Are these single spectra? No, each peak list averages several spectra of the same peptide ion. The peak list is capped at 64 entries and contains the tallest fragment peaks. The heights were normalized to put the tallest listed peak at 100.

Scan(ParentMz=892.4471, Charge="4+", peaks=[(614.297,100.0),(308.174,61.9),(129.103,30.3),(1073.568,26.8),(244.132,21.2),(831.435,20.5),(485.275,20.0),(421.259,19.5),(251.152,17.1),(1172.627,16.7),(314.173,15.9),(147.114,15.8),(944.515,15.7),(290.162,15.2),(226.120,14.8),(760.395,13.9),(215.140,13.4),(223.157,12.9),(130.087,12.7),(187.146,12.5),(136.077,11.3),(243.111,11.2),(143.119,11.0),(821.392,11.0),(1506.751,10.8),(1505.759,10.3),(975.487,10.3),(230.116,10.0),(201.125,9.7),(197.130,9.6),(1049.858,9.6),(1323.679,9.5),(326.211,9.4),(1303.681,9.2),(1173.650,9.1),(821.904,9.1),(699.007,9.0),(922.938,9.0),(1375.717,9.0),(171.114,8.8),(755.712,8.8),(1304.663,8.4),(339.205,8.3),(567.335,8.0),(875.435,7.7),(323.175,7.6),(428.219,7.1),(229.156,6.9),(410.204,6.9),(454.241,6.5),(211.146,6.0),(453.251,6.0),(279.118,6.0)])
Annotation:
129.103: y1-H2O
130.087: y1-NH3
143.119: a2
147.114: y1
171.114: b2
290.162: b3-H2O
308.174: b3
314.173: int ELA
421.259: b4
760.395: y7
831.435: y8
944.515: y9
1073.568: y10
1172.627: y11
1173.650: y11 iso1
1303.681: y12
1304.663: y12 iso1
1505.759: y14
1506.751: y14 iso1
Peptide call: AVHIMGLLSAGGVHSHEDHIMAMVELAAERGAEK - probable
Mods: none | Chemical formula: C152H248N46O47S3 | Explained intensity: 43% | Bonds covered: 11 of 33

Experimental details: Source species: Escherichia coli. The method of fragmentation was HCD.